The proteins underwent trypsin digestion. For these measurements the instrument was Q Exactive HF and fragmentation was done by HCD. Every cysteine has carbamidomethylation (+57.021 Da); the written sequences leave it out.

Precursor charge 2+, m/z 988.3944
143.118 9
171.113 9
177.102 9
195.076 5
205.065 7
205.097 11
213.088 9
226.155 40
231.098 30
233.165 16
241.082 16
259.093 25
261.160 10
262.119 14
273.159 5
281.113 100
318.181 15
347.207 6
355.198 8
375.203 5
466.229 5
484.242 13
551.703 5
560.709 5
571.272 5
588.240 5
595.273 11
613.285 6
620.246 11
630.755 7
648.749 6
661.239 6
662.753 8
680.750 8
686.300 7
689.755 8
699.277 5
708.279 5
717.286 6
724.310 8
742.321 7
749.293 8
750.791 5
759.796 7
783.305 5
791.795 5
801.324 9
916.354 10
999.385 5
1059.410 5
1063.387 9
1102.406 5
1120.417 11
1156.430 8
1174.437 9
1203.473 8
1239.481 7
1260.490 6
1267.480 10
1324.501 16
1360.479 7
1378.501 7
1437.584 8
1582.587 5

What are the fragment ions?
int(GL-CO) 143.118; int(GL) 171.113; int(GF-CO) 177.102; int(M[+15.9949]G) 205.065; int(GF) 205.097; int(PK) 226.155; a2 231.098; int(LF-CO) 233.165; b2-H2O 241.082; b2 259.093; int(LF) 261.160; int(GFG) 262.119; y2 281.113; int(FGL) 318.181; int(EPK) 355.198; int(GFGL) 375.203; b4-H2O 466.229; b4 484.242; int(PKEES) 571.272; b5-H2O 595.273; b5 613.285; b11++ 661.239; b12-H2O++ 680.750; int(PKEESD) 686.300; b12++ 689.755; b6-H2O 724.310; b6 742.321; b14++ 791.795; b9 1059.410; b10-H2O 1156.430; b10 1174.437; b12-H2O 1360.479; b12 1378.501; b14 1582.587

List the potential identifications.
EEPKEESDDDM[+15.9949]GFGLFD (confident, 99%)